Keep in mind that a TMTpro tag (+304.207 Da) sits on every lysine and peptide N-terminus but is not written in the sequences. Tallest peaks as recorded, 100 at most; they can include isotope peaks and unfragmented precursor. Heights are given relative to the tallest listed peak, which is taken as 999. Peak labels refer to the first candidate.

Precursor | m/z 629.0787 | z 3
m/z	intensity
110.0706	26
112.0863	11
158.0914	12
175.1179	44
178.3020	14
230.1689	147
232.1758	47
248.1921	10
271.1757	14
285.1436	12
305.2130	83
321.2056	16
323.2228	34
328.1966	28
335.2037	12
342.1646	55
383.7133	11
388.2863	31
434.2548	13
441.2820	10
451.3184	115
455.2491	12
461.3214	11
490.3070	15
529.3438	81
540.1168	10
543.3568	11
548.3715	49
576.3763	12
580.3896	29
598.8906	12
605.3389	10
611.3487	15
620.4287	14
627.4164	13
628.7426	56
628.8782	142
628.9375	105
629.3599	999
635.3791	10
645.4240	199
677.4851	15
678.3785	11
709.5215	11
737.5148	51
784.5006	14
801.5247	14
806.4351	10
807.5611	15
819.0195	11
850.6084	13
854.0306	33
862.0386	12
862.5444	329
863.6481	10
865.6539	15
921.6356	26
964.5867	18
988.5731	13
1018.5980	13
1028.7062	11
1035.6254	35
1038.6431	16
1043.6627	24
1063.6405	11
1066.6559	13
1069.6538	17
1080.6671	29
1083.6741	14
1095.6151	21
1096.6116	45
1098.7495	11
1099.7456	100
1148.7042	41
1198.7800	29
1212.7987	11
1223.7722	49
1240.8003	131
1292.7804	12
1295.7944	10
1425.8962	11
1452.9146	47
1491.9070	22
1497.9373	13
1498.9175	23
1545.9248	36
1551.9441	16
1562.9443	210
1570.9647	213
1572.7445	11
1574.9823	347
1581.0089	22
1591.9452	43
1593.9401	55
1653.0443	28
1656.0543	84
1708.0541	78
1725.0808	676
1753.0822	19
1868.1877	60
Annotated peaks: {"451.3184": "y1", "548.3715": "y2", "645.4240": "y3", "801.5247": "y4", "964.5867": "y5", "1035.6254": "y6", "1148.7042": "y7", "737.5148": "b1", "921.6356": "b3", "461.3214": "b3^2+", "1240.8003": "b5", "627.4164": "y3-H2O", "784.5006": "y4-NH3", "1018.5980": "y6-NH3", "1223.7722": "b5-NH3", "709.5215": "a1", "1212.7987": "a5", "112.0863": "imm R-NH3", "305.2130": "intact tag"}
Match: KLAYRPPK (confident, 99%)
Precursor error: +0.6 ppm | Matched intensity: 15% | Bonds covered: 7 of 7 | Source protein: Cytochrome c1, heme protein, mitochondrial (Cyc1, Q9D0M3) | Residues: 318-325 | Taxon: Mus musculus | Neutral mass: 1884.214 Da

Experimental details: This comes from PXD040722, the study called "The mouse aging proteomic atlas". The sample was prepared from Mus musculus. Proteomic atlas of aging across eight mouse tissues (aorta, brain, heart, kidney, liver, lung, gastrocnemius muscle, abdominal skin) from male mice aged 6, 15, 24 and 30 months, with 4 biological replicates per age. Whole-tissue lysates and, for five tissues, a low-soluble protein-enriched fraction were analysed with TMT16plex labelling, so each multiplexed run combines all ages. Recorded for this sample: strain: C57BL/6J; genotype: wild type; mixed in run: ages 6, 15, 24 and 30 months. The digesting enzyme was trypsin. Measurements were performed with Orbitrap Fusion Lumos as the instrument.